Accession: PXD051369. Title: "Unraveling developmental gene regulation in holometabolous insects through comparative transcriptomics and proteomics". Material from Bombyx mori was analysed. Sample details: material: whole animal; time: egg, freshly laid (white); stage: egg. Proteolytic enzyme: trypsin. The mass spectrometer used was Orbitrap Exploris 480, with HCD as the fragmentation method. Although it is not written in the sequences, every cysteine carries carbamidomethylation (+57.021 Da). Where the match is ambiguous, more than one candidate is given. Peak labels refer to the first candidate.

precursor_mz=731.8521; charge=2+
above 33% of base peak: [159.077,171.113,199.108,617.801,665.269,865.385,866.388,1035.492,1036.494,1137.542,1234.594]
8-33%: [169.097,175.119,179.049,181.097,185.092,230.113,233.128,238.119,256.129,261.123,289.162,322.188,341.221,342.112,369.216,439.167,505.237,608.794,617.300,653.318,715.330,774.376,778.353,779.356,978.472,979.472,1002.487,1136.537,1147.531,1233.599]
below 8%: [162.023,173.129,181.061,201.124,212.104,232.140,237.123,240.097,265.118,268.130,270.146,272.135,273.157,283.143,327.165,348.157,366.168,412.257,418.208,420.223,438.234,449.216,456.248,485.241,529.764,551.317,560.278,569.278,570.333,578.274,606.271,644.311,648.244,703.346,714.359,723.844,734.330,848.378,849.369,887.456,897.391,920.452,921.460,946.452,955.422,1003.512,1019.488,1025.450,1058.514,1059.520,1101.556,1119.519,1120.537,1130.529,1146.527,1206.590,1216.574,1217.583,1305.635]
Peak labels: 175.12 y1 +R; 289.16 y2 +N; 418.21 y3 +E; 505.24 y4 +S; 665.27 y5 +C; 778.35 y6 +I; 865.39 y7 +S; 978.47 y8 +L; 1035.49 y9 +G; 1136.54 y10 +T; 1233.60 y11 +P; 617.30 y11²⁺; 159.08 b2 +SA; 230.11 b3 +A; 327.17 b4 +P; 485.24 b6 +TG; 272.14 y2-NH3; 648.24 y5-NH3; 1119.52 y10-NH3; 1216.57 y11-NH3; 644.31 y12-NH3²⁺; 212.10 b3-H2O; 238.12 internal PTG-H2O; 256.13 internal PTG; 270.15 internal APT; 369.22 internal PTGL; 456.25 internal PTGLS; 1217.58 y11-NH3 iso1
Best candidate: SAAPTGLSICSENR - 99%
Modifications: only the fixed ones
Chemical formula: C58H99N19O23S
Calculated monoisotopic mass: 1461.6882 Da
Error: +1.0 ppm
Explained intensity: 36%
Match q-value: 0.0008
Measured neutral mass: 1461.690 Da
Order not shown by the fragments: S1-A2